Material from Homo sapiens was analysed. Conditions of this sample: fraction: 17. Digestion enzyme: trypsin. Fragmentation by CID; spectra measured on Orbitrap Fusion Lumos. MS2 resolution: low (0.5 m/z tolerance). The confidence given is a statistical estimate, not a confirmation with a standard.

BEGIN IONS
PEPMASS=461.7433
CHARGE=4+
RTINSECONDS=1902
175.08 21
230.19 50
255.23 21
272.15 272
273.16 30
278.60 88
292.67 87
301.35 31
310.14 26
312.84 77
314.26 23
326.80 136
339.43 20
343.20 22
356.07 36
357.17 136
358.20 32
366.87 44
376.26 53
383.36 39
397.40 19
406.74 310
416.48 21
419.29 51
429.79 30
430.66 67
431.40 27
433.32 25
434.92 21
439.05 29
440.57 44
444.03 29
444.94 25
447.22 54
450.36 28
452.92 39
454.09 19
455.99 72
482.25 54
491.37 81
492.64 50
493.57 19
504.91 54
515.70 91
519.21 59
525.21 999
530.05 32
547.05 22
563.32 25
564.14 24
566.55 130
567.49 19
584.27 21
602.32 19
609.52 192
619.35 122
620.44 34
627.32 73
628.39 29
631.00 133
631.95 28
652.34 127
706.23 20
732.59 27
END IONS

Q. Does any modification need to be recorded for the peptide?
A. Yes. Reportable: a TMT 6/10/11-plex tag on the N-terminus, carbamidomethylation on C1 and a TMT 6/10/11-plex tag on K6.

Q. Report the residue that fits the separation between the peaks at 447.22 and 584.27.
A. A residue mass of 137.06, that of histidine (H), matches the observed gap of 137.05.

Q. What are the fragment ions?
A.
y1 +R	175.08
y2 +P	272.15
y5 +PEE	627.32
y7(2+) +FK[TMT6plex]	566.55
y8(2+) +E	631.00
b2 +[TMT6plex]-C[Carbamidomethyl]G	447.22
b3 +H	584.27
b3(2+)	292.67
b4(2+) +E	357.17
b6(2+) +FK[TMT6plex]	609.52
b6(3+)	406.74
b9(3+) +PEE	525.21
y5 isotope	628.39

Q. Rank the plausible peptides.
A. [TMT6plex]-C[Carbamidomethyl]GHEFK[TMT6plex]PEEPR [very strong]

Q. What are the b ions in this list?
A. b2, b3, b4, b6 and b9.

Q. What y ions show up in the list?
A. y1, y2, y5, y7 and y8.

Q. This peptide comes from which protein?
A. Serine/threonine-protein kinase 11-interacting protein (STK11IP, Q8N1F8), residues 675 to 685.

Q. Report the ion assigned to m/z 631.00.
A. The signal at m/z 631.00 corresponds to y8(2+), namely the last 8 residues (EFKPEEPR), charge 2+.